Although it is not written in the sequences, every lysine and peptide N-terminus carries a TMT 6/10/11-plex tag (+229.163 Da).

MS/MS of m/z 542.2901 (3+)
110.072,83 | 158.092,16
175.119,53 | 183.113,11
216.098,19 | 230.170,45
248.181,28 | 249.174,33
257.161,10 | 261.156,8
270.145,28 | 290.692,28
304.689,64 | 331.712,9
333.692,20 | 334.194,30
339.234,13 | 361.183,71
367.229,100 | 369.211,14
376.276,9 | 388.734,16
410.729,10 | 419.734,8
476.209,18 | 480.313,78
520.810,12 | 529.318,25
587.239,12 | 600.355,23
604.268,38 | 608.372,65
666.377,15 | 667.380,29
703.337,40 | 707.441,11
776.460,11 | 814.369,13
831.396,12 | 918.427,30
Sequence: HLQVSQVQDGER, 99%
Elemental formula: C65[13C]4H114N21[15N]O23; Error: -2.9 ppm; Cleavages seen: 10 of 11; Protein's organism: Equus caballus
Identified fragments:
110.072,83 imm H | 158.092,16 y1-17
175.119,53 y1 | 183.113,11 none
216.098,19 int SQ | 230.170,45 cleaved tag
248.181,28 none | 249.174,33 none
257.161,10 none | 261.156,8 none
270.145,28 none | 290.692,28 none
304.689,64 b3^2+ | 331.712,9 none
333.692,20 none | 334.194,30 none
339.234,13 a1 | 361.183,71 y3
367.229,100 b1 | 369.211,14 none
376.276,9 none | 388.734,16 b5-18^2+
410.729,10 none | 419.734,8 none
476.209,18 y4 | 480.313,78 b2
520.810,12 none | 529.318,25 none
587.239,12 y5-17 | 600.355,23 none
604.268,38 y5 | 608.372,65 b3
666.377,15 none | 667.380,29 none
703.337,40 y6 | 707.441,11 b4
776.460,11 b5-18 | 814.369,13 y7-17
831.396,12 y7 | 918.427,30 y8

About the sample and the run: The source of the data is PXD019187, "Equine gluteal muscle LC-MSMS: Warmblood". Derived from Equus caballus. Conditions of this sample: strain: Warmblood; material: gluteus medius muscle; mixed groups: myofibrillar myopathy and control horses in one TMT10 set; extract: RIPA buffer protein extract, tryptic peptides. Peptides were produced with trypsin as the protease. Acquisition was done on Q Exactive HF.